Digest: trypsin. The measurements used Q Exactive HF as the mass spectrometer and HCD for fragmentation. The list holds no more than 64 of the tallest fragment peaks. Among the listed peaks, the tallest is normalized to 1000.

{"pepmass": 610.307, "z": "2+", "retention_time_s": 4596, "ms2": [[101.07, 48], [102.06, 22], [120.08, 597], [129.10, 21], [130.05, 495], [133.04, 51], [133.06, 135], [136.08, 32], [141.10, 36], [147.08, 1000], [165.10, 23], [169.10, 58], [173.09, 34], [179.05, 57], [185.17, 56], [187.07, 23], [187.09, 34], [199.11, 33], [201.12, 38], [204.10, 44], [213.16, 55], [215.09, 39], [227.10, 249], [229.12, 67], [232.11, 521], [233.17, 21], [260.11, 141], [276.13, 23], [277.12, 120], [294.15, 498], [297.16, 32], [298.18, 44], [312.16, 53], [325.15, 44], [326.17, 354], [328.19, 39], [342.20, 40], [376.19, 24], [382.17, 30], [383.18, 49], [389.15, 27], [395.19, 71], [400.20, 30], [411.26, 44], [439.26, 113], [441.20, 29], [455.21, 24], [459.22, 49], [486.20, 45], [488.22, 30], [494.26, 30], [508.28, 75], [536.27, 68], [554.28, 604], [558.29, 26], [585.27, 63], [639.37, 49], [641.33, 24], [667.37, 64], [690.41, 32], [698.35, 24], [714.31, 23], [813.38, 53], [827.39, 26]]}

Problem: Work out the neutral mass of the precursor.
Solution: 1218.599 Da. Working: subtract the proton mass 1.00728 from the m/z, then multiply by 2.

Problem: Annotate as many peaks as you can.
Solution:
y1 +Q	147.08
y2 +F	294.15
b2 +C[Carbamidomethyl]V	260.11
b4 +PE	486.20
b5 +V	585.27
b6 +L	698.35
b7 +D	813.38
y1-NH3	130.05
y2-H2O	276.13
y2-NH3	277.12
a1	133.04
a2	232.11
internal VL-CO	185.17
internal PE-CO	199.11
internal EV-CO	201.12
internal VL	213.16
internal PE	227.10
internal EV	229.12
internal VPE	326.17
internal VLD	328.19
internal EVL	342.20
internal DIF	376.19
internal PEVL	439.26
internal PEVLD	554.28
internal PEVLDI	667.37
Q immonium	101.07
E immonium	102.06
F immonium	120.08

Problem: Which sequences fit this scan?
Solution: C[Carbamidomethyl]VPEVLDIFQ
ID confidence: firm

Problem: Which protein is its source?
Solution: Actin-depolymerizing factor 3-like (LOC116290673, A0A6P8HLX2, Actinia tenebrosa), residues 8 to 17.

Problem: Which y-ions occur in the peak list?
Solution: y1 and y2.

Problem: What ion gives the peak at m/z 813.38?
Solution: m/z 813.38 is identified as b7, representing the first 7 residues (CVPEVLD), charge 1+.